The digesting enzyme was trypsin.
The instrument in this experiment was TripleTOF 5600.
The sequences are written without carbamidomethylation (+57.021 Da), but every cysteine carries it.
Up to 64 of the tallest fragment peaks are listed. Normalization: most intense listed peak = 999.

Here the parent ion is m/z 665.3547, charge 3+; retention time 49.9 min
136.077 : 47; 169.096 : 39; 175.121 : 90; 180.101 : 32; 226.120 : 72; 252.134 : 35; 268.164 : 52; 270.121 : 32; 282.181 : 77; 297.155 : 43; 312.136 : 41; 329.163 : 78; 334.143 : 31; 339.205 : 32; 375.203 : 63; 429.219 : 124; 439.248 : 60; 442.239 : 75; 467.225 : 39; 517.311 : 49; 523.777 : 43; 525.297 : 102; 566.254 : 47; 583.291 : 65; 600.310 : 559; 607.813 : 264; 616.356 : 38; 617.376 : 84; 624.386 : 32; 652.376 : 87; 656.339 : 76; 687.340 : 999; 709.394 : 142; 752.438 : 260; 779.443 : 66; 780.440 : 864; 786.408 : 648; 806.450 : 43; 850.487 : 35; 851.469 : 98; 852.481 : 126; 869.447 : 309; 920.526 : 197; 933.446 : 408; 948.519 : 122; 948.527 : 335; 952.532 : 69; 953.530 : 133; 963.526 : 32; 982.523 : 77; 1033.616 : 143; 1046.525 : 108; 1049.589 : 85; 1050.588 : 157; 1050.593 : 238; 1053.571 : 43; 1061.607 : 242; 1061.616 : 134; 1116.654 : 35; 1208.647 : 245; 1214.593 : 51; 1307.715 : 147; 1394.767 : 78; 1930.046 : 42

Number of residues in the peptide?
Peptide length = 19 residues.

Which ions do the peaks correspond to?
ion	m/z
y1+	175.121
y3+	375.203
y4++	252.134
y5+	600.310
y6+	687.340
y7+	786.408
y8+	933.446
y8++	467.225
y9+	1046.525
y9++	523.777
y11++	607.813
b3+	329.163
b4+	442.239
b6+	652.376
b7+	709.394
b8+	780.440
b9++	439.248
b10+	948.527
b11+	1061.607
b12+	1208.647
b13+	1307.715
b14+	1394.767
y5-NH3+	583.291
y8-CH4SO+	869.447
y10-CH4SO+	1053.571
b3-NH3+	312.136
a6+	624.386
a8+	752.438
a10+	920.526
a11+	1033.616
int(AP)	169.096
int(PQ)	226.120
int(PLG)	268.164
int(PAL)	282.181
int(PQA)	297.155
int(M(ox)VS)	334.143
int(PLGA)	339.205
int(PALM(ox))	429.219

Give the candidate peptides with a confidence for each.
GDRLPLGAPALM(ox)VSPQAER
Posterior probability: 99%
Other candidates: none in contention

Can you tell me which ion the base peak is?
The ion y6+ gives the peak at m/z 687.340; it corresponds to the last 6 residues (SPQAER), charge 1+.

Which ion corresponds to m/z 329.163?
The ion b3+ accounts for m/z 329.163: the first 3 residues (GDR), charge 1+.